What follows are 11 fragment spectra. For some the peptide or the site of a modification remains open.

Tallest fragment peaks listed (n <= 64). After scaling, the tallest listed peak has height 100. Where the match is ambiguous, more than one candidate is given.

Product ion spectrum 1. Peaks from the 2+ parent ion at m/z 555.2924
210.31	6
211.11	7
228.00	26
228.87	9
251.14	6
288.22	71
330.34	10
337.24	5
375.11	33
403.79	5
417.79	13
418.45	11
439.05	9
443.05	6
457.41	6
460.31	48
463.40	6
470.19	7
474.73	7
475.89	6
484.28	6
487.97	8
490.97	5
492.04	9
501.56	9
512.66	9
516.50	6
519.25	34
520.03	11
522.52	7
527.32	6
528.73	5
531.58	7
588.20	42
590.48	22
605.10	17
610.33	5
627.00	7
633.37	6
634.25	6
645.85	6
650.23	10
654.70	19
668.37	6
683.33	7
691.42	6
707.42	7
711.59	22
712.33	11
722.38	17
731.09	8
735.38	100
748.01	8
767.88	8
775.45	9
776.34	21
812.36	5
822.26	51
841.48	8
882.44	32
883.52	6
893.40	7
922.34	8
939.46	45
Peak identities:
288.22: y2
460.31: y4
588.20: y5
735.38: y6
882.44: y7
939.46: y8
470.19: y8²⁺
228.00: b2
375.11: b3
650.23: b5
707.42: b6
822.26: b7
922.34: y8-NH3
633.37: b5-NH3
883.52: y7 iso1
Best candidate: [+57.0215]-IGFFQGDIR (confidence 85%)
Monoisotopic mass: 1108.5665 Da; Explained intensity: 52%; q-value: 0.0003; Stretches of unproven order: I8-R9

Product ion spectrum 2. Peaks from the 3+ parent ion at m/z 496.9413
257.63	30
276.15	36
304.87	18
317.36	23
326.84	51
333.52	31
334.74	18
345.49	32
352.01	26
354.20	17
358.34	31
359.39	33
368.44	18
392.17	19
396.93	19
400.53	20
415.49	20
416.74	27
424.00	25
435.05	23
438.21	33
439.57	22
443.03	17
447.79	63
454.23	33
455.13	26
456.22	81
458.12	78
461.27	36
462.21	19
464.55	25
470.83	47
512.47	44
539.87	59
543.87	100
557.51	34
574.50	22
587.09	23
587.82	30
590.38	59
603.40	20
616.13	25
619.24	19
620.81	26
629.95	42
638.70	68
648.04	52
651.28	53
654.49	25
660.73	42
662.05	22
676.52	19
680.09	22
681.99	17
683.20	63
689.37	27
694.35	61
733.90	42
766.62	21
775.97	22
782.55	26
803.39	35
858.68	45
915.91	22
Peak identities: no ion series assigned
Best candidate: no reliable match

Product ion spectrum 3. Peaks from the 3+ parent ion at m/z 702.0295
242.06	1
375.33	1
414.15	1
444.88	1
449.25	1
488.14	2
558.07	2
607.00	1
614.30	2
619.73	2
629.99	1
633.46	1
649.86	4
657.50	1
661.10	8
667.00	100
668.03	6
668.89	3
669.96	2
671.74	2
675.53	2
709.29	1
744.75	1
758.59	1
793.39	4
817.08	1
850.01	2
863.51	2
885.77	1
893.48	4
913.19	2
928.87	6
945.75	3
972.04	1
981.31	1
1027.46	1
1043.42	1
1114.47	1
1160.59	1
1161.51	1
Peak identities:
667.00: y12²⁺
893.48: y17-H2O²⁺
649.86: b14-H2O²⁺
Best candidate: AAASLDTAALSATD[+57.0215]MALALNR (confidence 20%); alternatively [+57.0215]-AAASLDTAALSATDMALALNR (confidence 5%); alternatively AAASLDTAALSATDM[+57.0215]ALALNR (confidence 5%); alternatively AAASLD[+57.0215]TAALSATDMALALNR (confidence 5%)
Too few site-determining ions to place the modification firmly.

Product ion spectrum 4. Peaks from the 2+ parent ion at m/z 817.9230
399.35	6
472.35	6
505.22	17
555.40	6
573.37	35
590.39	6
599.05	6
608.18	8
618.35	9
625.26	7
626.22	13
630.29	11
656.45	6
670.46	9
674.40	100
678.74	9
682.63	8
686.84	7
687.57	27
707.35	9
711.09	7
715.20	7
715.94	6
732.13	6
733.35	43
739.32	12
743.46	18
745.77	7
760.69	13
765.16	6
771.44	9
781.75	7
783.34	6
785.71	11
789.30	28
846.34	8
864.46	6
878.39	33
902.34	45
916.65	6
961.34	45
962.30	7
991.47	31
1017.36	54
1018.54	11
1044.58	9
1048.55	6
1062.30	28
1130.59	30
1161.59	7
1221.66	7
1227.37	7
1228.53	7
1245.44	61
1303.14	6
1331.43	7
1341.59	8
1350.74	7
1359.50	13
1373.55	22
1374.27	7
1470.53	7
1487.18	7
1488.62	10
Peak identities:
573.37: y5
674.40: y6
789.30: y7
902.34: y8
1017.36: y9
1130.59: y10
1245.44: y11
1373.55: y12
687.57: y12²⁺
760.69: y13²⁺
505.22: b4
618.35: b5
733.35: b6
846.34: b7
961.34: b8
1062.30: b9
1359.50: b12
1488.62: b13
1227.37: y11-H2O
715.20: b6-H2O
1044.58: b9-H2O
1341.59: b12-H2O
1470.53: b13-H2O
590.39: a5
962.30: b8 iso1
1018.54: y9 iso1
Best candidate: [+57.0215]-GFKDLDLDTPSIEK (confidence 85%)
Monoisotopic mass: 1633.8199 Da; Explained intensity: 65%; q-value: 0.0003; Species: Mus musculus; Stretches of unproven order: P10-I12

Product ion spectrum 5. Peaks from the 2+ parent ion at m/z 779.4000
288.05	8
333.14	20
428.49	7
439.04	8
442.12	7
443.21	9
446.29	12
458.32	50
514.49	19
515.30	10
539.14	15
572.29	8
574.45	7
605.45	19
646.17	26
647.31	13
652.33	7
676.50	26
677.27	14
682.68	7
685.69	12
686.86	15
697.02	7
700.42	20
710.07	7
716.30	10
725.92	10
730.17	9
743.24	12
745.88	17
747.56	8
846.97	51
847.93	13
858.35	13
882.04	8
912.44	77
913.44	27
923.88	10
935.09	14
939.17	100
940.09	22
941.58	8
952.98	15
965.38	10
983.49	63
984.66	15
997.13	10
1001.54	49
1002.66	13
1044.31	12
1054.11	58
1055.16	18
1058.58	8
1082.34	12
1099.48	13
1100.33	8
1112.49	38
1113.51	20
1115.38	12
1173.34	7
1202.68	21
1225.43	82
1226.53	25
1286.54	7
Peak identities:
700.42: y6
912.44: y8
983.49: y9
1112.49: y10
1225.43: y11
333.14: b2
446.29: b3
646.17: b5
743.24: b6
858.35: b7
1044.31: b9
1173.34: b10
1286.54: b11
965.38: y9-H2O
428.49: b3-H2O
647.31: b5 iso1
913.44: y8 iso1
984.66: y9 iso1
1113.51: y10 iso1
1226.53: y11 iso1
Best candidate: [+57.0215]-FKLEAPDADELPR (confidence 80%)

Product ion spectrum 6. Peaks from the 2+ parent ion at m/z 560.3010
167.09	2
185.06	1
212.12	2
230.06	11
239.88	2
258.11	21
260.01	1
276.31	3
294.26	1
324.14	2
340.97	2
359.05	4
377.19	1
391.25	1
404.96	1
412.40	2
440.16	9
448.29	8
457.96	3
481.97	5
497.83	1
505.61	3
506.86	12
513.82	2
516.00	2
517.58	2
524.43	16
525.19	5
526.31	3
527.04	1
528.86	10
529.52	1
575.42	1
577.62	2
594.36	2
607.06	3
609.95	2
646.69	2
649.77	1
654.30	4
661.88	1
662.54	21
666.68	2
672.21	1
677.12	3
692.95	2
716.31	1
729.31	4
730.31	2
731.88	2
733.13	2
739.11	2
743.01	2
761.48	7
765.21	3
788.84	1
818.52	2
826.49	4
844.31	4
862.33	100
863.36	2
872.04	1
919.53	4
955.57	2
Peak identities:
276.31: y2
448.29: y4
662.54: y6
761.48: y7
862.33: y8
258.11: b2
359.05: b3
729.31: b7
239.88: b2-H2O
340.97: b3-H2O
440.16: b4-H2O
654.30: b6-H2O
826.49: b8-H2O
230.06: a2
730.31: b7 iso1
863.36: y8 iso1
Best candidate: [+57.0215]-TVTVTLGDEK (confidence 50%)

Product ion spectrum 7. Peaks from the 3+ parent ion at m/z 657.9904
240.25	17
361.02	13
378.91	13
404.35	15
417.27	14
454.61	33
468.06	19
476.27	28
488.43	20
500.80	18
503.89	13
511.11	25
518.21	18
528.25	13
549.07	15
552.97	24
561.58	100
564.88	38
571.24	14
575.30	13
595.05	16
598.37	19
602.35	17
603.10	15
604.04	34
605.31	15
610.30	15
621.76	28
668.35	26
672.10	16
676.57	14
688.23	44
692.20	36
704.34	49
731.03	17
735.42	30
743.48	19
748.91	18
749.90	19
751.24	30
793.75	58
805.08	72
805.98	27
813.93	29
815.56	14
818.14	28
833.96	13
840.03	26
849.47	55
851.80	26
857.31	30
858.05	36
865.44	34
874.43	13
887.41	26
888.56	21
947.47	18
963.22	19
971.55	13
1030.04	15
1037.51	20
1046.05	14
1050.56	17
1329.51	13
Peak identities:
476.27: y4
688.23: y6
1037.51: y9
865.44: y14²⁺
404.35: b6²⁺
1050.56: b8
561.58: b9²⁺
692.20: b11²⁺
748.91: b12²⁺
840.03: b14-H2O²⁺
Best candidate: [+57.0215]-GQKC[+57.0215]EFQDAYVLLSEK (confidence 60%)

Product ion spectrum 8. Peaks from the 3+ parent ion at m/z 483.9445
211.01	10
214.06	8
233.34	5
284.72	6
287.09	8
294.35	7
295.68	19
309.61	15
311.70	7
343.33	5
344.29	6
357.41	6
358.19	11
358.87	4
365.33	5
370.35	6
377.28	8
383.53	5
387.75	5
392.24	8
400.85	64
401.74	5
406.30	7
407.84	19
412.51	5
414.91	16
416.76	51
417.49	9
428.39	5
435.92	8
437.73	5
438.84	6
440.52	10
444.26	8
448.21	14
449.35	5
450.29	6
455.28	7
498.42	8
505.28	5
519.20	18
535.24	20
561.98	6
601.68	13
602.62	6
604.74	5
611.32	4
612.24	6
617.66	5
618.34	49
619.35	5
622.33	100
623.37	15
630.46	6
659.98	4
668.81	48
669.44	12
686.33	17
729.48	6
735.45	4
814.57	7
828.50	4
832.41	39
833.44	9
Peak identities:
535.24: y5
622.33: y6
311.70: y6²⁺
735.45: y7
832.41: y8
416.76: y8²⁺
498.42: y9²⁺
604.74: y11²⁺
668.81: y12²⁺
455.28: b4
618.34: b5
309.61: b5²⁺
358.19: b6²⁺
828.50: b7
414.91: b7²⁺
407.84: y8-H2O²⁺
619.35: b5 iso1
623.37: y6 iso1
833.44: y8 iso1
Best candidate: IKNVM[+31.9898]PLSAGLFK (confidence 90%)
Monoisotopic mass: 1448.8061 Da; Explained intensity: 52%; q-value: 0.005; Species: Mus musculus; Stretches of unproven order: N3-V4, A9-K13

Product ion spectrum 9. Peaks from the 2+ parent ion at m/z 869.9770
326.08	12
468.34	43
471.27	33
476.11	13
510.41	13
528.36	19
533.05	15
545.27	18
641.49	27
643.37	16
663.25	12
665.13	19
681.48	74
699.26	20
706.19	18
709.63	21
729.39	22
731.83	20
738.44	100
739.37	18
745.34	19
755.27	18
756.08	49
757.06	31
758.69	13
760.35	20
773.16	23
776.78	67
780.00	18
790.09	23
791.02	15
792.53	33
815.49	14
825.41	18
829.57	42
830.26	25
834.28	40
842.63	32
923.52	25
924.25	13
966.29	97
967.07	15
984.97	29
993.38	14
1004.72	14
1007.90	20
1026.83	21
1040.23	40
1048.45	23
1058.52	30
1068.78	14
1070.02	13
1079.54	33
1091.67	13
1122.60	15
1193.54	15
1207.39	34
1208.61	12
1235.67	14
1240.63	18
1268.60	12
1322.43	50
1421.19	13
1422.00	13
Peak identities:
471.27: y5
681.48: y7
966.29: y9
1079.54: y10
1207.39: y11
1322.43: y12
773.16: b7
1058.52: b9
1268.60: b11
663.25: y7-H2O
755.27: b7-H2O
756.08: b7-NH3
745.34: a7
757.06: b7-NH3 iso1
Best candidate: M[+15.9949]GLVDQLVE[+57.0215]PLGPGIK (confidence 30%)

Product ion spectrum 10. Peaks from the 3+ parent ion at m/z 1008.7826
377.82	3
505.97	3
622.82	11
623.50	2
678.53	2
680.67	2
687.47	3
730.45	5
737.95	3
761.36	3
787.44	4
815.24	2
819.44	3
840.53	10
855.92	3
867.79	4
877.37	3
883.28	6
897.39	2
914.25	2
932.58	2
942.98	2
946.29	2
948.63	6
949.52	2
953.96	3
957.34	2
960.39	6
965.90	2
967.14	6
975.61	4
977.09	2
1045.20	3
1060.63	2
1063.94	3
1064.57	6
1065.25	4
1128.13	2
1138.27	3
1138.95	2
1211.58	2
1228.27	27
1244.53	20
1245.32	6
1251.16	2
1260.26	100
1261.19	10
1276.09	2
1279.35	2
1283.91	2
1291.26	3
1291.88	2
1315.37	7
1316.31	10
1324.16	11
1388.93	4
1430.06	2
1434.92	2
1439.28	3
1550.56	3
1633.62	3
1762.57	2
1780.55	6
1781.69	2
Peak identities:
730.45: y7
1060.63: y11
1244.53: y13
622.82: y13²⁺
687.47: y14²⁺
737.95: y15²⁺
787.44: y16²⁺
1064.57: y20²⁺
1260.26: y23²⁺
840.53: y23³⁺
1324.16: y24²⁺
377.82: b3
505.97: b4
897.39: b7
1128.13: b9
1291.26: b10
1550.56: b12
1780.55: b14
1762.57: b14-H2O
1138.95: b20-H2O²⁺
1316.31: b24-H2O²⁺ or b24-NH3²⁺
1781.69: b14 iso1
Best candidate: M[+15.9949]TEQPMM[+31.9898]C[+57.0215]AYC[+57.0215]VTEPSAGSDVAAIKTK (confidence 45%); alternatively M[+15.9949]TEQPM[+31.9898]MC[+57.0215]AYC[+57.0215]VTEPSAGSDVAAIKTK (confidence 40%)
Too few site-determining ions to place the modification firmly.
Species: Mus musculus

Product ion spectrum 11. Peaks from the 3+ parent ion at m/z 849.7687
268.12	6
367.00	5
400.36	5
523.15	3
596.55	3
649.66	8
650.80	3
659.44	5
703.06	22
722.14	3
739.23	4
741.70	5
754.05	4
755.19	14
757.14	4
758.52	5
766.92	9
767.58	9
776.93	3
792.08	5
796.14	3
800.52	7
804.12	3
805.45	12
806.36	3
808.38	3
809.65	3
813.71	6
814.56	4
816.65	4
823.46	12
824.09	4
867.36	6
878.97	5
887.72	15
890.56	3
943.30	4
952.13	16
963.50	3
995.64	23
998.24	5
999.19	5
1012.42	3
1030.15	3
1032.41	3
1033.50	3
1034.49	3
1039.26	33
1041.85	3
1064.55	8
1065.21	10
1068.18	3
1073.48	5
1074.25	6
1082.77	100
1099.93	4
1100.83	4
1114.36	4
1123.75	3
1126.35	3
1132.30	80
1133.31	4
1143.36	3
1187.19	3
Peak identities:
659.44: y10²⁺
703.06: y11²⁺
766.92: y12²⁺
823.46: y13²⁺
887.72: y14²⁺
952.13: y15²⁺
995.64: y16²⁺
1039.26: y17²⁺
1082.77: y18²⁺
1132.30: y19²⁺
755.19: y19³⁺
1187.19: b20²⁺
268.12: b2-NH3
Best candidate: [+57.0215]-QVVSSSEQLQSC[+57.0215]QTEIIELRR (confidence 55%)

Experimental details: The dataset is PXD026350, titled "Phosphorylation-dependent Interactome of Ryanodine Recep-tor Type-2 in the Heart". Species: Mus musculus. The study maps proteins that bind the cardiac ryanodine receptor RyR2 in mouse ventricles and asks how phosphorylation at serine 2814 changes these interactions. Wild-type ventricular lysates were pulled down with anti-RyR2 antibody, IgG isotype control or beads only. Parallel anti-RyR2 pull-downs were done from wild-type, S2814A (non-phosphorylatable) and S2814D (phosphomimetic) knock-in mice. Recorded for this sample: material: heart ventricle lysate. Digestion enzyme: trypsin. The peptide ions were fragmented by CID; the mass spectrometer was LTQ Orbitrap Discovery. The fragment scans are low resolution (about ±0.5 m/z).